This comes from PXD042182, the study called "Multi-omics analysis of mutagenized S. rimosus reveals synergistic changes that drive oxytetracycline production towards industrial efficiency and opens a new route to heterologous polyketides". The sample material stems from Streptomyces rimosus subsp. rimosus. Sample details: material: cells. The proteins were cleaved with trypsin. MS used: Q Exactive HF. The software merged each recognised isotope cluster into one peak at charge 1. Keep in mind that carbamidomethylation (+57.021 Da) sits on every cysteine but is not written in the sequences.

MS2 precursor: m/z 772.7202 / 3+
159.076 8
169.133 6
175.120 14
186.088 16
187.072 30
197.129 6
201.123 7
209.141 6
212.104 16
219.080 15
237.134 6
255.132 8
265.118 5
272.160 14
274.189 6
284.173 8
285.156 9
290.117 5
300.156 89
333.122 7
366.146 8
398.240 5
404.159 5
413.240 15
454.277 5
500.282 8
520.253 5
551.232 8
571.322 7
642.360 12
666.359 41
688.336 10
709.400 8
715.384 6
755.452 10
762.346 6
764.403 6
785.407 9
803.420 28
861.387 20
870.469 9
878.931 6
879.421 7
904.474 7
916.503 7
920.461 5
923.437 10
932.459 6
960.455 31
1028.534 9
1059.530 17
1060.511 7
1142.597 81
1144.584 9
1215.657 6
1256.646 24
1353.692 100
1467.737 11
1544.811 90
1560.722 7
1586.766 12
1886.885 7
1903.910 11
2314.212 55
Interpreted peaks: [(284.173, "y_2 +HK"), (454.277, "y_4 +VA"), (285.156, "y_5^2+ +D"), (666.359, "y_6 +P"), (803.420, "y_7 +H"), (916.503, "y_8 +I"), (1142.597, "y_10 +PE"), (1256.646, "y_11 +N"), (1353.692, "y_12 +P"), (1467.737, "y_13 +N"), (878.931, "y_16^2+ +AM(+15.99)A"), (1903.910, "y_17 +F"), (187.072, "b_2 +DA"), (300.156, "b_3 +L"), (413.240, "b_4 +I"), (1060.511, "b_10"), (785.407, "y_7-H2O"), (1886.885, "y_17-NH3"), (923.437, "b_17-NH3^2+"), (159.076, "a_2"), (272.160, "a_3"), (186.088, "internal-AN"), (212.104, "internal-NP"), (219.080, "internal-AM(+15.99)"), (290.117, "internal-AM(+15.99)A"), (333.122, "internal-M(+15.99)AN"), (366.146, "internal-FAM(+15.99)"), (404.159, "internal-AM(+15.99)AN"), (520.253, "internal-PDVAH")]
Best match: DALIFAM(+15.99)ANPNPEIHPDVAHK
Est. probability: 99%
Not ruled out: none
PTMs: oxidation on M7
Elemental formula: C103H158N28O31S
Calculated mass: 2315.1369 Da
Protein: NAD-dependent malic enzyme (SRIMR7_13035, A0ABY3YYS3)
Species: Streptomyces rimosus